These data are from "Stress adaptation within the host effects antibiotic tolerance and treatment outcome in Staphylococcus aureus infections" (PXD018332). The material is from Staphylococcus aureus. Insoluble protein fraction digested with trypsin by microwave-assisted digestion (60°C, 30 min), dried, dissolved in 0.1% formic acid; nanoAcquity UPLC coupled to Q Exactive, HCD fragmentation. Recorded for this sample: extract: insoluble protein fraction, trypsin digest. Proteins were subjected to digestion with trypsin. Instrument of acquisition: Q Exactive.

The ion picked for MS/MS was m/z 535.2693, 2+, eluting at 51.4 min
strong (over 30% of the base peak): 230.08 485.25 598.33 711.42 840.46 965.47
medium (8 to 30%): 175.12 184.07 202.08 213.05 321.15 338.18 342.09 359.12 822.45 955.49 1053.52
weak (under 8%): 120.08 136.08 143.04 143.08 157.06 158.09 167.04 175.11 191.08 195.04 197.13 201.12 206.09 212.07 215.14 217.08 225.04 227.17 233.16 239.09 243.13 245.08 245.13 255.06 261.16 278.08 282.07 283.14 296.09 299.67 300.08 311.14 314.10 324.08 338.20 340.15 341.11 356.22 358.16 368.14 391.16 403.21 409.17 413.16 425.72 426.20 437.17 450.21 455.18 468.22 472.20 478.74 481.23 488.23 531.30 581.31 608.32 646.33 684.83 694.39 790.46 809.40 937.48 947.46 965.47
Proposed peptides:
* NDELLFYR, probability 0.99
Molecular formula: C49H72N12O15 | Calculated mass: 1068.5240 Da | Mass error: +0.0 ppm | Cleavages seen: 7 of 7 | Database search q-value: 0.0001 | Source protein: Uncharacterized leukocidin-like protein 2 (SAV2005, Q931I5) | Location: 235-242 | Taxon: Staphylococcus aureus | Precursor neutral mass: 1068.524 Da | Residues the ladder does not order: none
Identified fragments:
y1	175.12
y2	338.18
y3	485.25
y4	598.33
y4^2+	299.67
y5	711.42
y5^2+	356.22
y6	840.46
y7	955.49
b2	230.08
b3	359.12
b4	472.20
y1-17	158.09
y2-17	321.15
y3-17	468.22
y4-17	581.31
y5-17	694.39
y6-18	822.45
y7-18	937.48
b2-18	212.07
b2-17	213.05
b3-18	341.11
b3-17	342.09
b4-17	455.18
a2	202.08
internal EL-28	215.14
internal DE-28	217.08
internal LL	227.17
internal LF-28	233.16
internal EL	243.13
internal DE	245.08
internal LF	261.16
internal FY-28	283.14
internal FY	311.14
internal DEL-18	340.15
internal DEL	358.16
F immonium	120.08
Y immonium	136.08